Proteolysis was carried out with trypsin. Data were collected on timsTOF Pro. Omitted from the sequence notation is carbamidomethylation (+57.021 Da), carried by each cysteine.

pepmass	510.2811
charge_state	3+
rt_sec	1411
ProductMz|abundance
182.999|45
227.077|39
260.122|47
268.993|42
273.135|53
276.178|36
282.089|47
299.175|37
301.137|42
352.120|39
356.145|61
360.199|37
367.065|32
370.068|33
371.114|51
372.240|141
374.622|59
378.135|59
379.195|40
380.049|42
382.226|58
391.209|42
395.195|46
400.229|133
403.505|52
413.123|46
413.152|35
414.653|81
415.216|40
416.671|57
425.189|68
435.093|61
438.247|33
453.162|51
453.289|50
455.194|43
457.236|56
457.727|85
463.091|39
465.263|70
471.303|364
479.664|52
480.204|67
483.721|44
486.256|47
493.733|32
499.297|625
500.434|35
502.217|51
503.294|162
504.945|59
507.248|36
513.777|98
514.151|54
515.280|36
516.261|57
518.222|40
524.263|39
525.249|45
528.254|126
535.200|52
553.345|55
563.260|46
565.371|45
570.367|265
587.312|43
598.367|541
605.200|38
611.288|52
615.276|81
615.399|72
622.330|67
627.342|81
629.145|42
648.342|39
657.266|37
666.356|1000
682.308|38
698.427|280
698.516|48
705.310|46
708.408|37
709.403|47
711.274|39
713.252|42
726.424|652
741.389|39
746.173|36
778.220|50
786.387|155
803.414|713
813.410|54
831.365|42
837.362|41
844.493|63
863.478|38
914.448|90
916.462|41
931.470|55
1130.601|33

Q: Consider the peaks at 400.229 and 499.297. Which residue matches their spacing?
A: gap=99.068; residue=valine (V); residue mass=99.068

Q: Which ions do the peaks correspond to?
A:
503.294  y4
666.356  y5 +Y
803.414  y6 +H
931.470  y7 +Q
400.229  b4
499.297  b5 +V
598.367  b6 +V
726.424  b7 +Q
863.478  b8 +H
513.777  b9^2+ +Y
627.342  b11^2+ +LN
648.342  y5-18
786.387  y6-17
914.448  y7-17
457.236  y7-18^2+
457.727  y7-17^2+
708.408  b7-18
709.403  b7-17
471.303  a5
570.367  a6
698.427  a7
528.254  int(VQHY)

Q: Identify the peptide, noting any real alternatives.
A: RAATVVQHYLNTR, confident, 99%